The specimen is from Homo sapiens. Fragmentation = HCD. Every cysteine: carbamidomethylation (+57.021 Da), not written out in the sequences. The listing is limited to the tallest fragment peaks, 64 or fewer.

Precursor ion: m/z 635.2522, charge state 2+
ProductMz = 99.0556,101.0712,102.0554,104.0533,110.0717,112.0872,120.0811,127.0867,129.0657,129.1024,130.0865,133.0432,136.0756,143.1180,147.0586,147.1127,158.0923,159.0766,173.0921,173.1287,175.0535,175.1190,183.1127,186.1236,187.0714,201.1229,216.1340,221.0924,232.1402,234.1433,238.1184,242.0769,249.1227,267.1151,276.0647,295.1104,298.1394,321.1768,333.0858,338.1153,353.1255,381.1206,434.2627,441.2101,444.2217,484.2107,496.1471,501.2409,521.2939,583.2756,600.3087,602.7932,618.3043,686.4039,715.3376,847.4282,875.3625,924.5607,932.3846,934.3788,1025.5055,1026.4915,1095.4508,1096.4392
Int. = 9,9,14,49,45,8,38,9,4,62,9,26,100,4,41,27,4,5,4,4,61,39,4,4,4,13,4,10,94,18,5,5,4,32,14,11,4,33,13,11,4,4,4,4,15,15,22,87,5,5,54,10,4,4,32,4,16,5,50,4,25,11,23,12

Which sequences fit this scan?
(carb)-MYGCDVGPDGR (prob. 0.99)

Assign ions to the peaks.
imm. M 104.0533; imm. R-NH3 112.0872; imm. C(cam) 133.0432; imm. Y 136.0756; a1 147.0586; y1-NH3 158.0923; b1 175.0535; y1 175.1190; internal-YG 221.0924; y2 232.1402; internal-CD 276.0647; internal-GCD 333.0858; b2 338.1153; internal-YGC 381.1206; y4 444.2217; y5-NH3 484.2107; internal-YGCD 496.1471; y5 501.2409; y6-NH3 583.2756; y6 600.3087; y7 715.3376; y8 875.3625; y9 932.3846; y10 1095.4508

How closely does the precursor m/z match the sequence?
m/z (calc) = 635.2530; error = -1.2 ppm.

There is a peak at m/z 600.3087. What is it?
At m/z 600.3087: y6, corresponding to the last 6 residues (VGPDGR), charge 1+.

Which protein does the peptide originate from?
HLA class I histocompatibility antigen, B alpha chain (HLA-B, P01889), residues 122 to 132.

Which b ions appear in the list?
b1 and b2.